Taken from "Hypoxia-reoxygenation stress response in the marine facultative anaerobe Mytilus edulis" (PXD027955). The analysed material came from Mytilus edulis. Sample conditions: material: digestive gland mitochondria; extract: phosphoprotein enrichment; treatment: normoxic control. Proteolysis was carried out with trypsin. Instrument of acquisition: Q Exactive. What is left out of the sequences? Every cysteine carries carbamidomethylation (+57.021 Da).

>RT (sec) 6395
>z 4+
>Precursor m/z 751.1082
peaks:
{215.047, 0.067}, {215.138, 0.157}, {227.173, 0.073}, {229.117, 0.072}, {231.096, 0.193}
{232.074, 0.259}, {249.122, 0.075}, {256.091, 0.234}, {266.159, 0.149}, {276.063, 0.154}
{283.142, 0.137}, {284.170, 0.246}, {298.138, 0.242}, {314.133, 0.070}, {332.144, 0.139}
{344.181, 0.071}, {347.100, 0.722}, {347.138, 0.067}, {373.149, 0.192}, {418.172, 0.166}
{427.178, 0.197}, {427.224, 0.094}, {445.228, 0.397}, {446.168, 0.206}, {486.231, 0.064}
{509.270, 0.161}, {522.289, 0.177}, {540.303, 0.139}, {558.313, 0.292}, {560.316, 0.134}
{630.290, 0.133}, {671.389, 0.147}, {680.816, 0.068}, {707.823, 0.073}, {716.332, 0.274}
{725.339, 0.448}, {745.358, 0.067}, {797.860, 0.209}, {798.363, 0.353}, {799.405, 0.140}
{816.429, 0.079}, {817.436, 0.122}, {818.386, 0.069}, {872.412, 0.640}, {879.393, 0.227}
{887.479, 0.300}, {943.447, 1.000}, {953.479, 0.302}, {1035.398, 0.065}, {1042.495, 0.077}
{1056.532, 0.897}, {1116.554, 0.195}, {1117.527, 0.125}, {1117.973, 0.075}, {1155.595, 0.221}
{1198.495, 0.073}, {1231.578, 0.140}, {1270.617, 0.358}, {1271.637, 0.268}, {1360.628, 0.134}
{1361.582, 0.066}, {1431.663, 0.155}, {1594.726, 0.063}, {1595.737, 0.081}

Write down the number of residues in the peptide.
24 residues long.

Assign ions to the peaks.
284.17 -> y2 | 560.32 -> y4 | 816.43 -> y6 | 953.48 -> y7 | 1116.55 -> y8 | 1231.58 -> y9 | 1360.63 -> y10 | 680.82 -> y10^2+ | 1431.66 -> y11 | 716.33 -> y11^2+ | 1594.73 -> y12 | 797.86 -> y12^2+ | 879.39 -> y13^2+ | 215.14 -> b2 | 445.23 -> b4 | 558.31 -> b5 | 671.39 -> b6 | 266.16 -> y2-H2O | 799.41 -> y6-NH3 | 707.82 -> y11-NH3^2+ | 427.22 -> b4-H2O | 540.30 -> b5-H2O | 298.14 -> internal-PAE | 314.13 -> internal-TTE-H2O | 332.14 -> internal-TTE | 344.18 -> internal-TEI | 427.18 -> internal-PAEE | 798.36 -> y12^2+ M+1 | 1595.74 -> y12 M+1

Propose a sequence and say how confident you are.
ITTEILPAEEFYYAEDYHQQYLHK
Match confidence: 0.99
Runners-up: none

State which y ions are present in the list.
y2, y4, y6, y7, y8, y9, y10, y11, y12 and y13.

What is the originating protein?
Mitochondrial peptide methionine sulfoxide reductase (MEDL_38903, A0A8S3T327), residues 216 to 239.